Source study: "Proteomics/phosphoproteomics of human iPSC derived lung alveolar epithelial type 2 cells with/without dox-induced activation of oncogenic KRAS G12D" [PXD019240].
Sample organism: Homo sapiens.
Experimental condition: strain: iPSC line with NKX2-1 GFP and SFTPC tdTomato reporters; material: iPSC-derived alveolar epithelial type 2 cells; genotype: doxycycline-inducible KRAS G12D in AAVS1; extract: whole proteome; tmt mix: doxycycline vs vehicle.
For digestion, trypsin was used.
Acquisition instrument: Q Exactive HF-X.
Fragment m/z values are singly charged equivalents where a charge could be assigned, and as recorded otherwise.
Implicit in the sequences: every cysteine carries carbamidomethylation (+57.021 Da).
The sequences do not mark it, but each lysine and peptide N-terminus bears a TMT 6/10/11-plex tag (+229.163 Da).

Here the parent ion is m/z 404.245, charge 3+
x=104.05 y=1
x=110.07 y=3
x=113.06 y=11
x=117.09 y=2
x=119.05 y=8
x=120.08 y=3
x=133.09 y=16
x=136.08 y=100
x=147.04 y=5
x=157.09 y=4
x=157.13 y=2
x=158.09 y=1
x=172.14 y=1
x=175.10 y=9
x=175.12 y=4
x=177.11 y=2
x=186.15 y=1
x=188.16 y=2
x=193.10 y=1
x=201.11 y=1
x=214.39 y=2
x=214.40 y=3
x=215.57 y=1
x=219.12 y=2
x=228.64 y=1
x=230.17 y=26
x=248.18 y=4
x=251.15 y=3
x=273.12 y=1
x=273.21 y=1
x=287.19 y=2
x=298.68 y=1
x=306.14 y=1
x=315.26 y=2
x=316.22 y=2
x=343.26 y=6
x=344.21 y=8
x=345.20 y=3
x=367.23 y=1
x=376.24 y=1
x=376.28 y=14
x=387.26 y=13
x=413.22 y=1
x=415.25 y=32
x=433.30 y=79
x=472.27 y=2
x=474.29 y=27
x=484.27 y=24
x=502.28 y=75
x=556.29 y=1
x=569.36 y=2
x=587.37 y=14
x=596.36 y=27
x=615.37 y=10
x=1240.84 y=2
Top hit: GGASIYGK (99%)
PTMs: only the fixed ones | Backbone bonds with an ion: 7 of 7 | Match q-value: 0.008 | Protein match: Peptidyl-prolyl cis-trans isomerase-like 1 (PPIL1, Q9Y3C6) | Position in protein: 73-80 | Measured neutral mass: 1209.713 Da | Residues whose order the peaks leave open: none
Marked peaks:
mz,ion
136.08,Y immonium
230.17,whole tag
287.19,b1
298.68,y3++
316.22,a2
344.21,b2
376.28,y1
387.26,a3
415.25,b3
433.30,y2
474.29,a4
484.27,b4-H2O
502.28,b4
587.37,a5
596.36,y3
615.37,b5